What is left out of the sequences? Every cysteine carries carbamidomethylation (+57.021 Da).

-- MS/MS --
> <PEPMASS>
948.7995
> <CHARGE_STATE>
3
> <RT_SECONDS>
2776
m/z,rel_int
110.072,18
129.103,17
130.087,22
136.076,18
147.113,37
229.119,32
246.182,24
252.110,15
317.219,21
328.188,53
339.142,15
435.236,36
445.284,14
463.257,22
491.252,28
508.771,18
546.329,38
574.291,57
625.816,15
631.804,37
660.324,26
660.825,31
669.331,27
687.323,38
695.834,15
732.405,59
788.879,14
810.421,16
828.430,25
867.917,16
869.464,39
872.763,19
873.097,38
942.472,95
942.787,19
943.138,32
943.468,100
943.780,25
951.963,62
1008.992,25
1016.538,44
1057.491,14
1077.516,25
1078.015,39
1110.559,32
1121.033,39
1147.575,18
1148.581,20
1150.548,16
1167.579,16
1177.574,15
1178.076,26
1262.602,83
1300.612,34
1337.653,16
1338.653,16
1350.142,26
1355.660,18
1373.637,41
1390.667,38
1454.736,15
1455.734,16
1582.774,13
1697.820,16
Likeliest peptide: LDVYLSHNPAGTSVQN(deam)MFHWTQAVK
Match confidence: 99%
PTMs: deamidation on N16
Formula: C128H190N34O38S
Calculated mass: 2843.3701 Da
Error: +2.3 ppm
Intensity explained: 89%
Protein's organism: Homo sapiens
Stretches of unproven order: L1-D2, P9-A10, T21-Q22
Annotated peaks: 110.072 (imm H), 129.103 (y1-H2O+), 130.087 (y1-NH3+), 136.076 (imm Y), 147.113 (y1+), 229.119 (b2+), 246.182 (y2+), 252.110 (internal HN), 317.219 (y3+), 328.188 (b3+), 339.142 (internal SHN), 435.236 (y7++), 463.257 (a4+), 491.252 (b4+), 508.771 (y8++), 546.329 (y5+), 574.291 (y9++), 625.816 (b12-H2O++), 631.804 (y10++), 669.331 (b13-H2O++), 687.323 (y11-NH3++), 695.834 (y11++), 732.405 (y6+), 788.879 (y13++), 810.421 (b7-H2O+), 828.430 (b7+), 867.917 (y15++), 869.464 (y7+), 872.763 (y23+++), 873.097 (y23+++ iso1), 942.472 (b8+), 942.787 (prec-H2O+++), 943.468 (b8+ iso1), 951.963 (y17++), 1008.992 (y18++), 1016.538 (y8+), 1077.516 (y19++), 1078.015 (y19++ iso1), 1110.559 (b10+), 1121.033 (y20++), 1147.575 (y9+), 1148.581 (y9+ iso1), 1150.548 (b11-NH3+), 1167.579 (b11+), 1177.574 (y21++), 1178.076 (y21++ iso1), 1262.602 (y10+), 1337.653 (b13-H2O+), 1338.653 (b13-H2O+ iso1), 1355.660 (b13+), 1373.637 (y11-NH3+), 1390.667 (y11+), 1454.736 (b14+), 1455.734 (b14+ iso1), 1697.820 (b16+)

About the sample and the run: Organism: Homo sapiens. Digested with trypsin. Fragmented using HCD.